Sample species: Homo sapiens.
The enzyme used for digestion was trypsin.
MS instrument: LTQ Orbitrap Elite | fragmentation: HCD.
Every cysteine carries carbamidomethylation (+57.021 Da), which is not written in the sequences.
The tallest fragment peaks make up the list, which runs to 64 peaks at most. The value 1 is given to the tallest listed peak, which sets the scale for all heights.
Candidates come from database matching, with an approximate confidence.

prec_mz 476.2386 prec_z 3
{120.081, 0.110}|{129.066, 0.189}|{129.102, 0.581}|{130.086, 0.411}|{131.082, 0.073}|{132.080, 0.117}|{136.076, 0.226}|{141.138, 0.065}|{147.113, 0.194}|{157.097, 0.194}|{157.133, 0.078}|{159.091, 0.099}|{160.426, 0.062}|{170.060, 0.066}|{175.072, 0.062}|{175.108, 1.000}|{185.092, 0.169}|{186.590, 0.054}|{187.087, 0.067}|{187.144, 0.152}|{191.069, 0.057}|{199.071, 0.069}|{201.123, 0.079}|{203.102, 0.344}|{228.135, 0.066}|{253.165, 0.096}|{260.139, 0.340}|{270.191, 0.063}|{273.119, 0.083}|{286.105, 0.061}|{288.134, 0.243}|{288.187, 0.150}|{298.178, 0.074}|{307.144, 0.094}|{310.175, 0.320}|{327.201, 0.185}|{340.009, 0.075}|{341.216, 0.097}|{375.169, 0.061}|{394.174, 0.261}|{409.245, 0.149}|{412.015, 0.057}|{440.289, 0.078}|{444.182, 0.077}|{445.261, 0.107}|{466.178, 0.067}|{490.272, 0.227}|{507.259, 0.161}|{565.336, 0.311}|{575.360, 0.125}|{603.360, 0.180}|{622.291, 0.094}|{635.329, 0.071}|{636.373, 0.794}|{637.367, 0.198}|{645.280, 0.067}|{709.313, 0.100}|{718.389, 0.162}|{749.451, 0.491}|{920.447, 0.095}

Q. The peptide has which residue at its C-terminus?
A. It is lysine (K).

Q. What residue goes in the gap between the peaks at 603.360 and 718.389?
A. The gap amounts to 115.029; the matching residue is aspartate (D) at residue mass 115.027.

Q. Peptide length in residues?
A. Residues: 12.

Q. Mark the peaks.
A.
mz,ion
147.113,y_1
307.144,y_2
394.174,y_3
507.259,y_4
622.291,y_5
709.313,y_6
270.191,b_2
490.272,b_4
603.360,b_5
718.389,b_6
920.447,b_8
129.102,y_1-H2O
130.086,y_1-NH3
253.165,b_2-NH3
136.076,immonium Y

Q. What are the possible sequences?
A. {"LRYGLDSDLSCK": "99%"}

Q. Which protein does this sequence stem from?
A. Pigment epithelium-derived factor (SERPINF1, P36955), residues 251 to 262.

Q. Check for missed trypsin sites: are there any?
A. It contains 1, located after R2.

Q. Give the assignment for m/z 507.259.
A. Identity of m/z 507.259: y_4 - the last 4 residues (LSCK), charge 1+.

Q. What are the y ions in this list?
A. y1, y2, y3, y4, y5 and y6.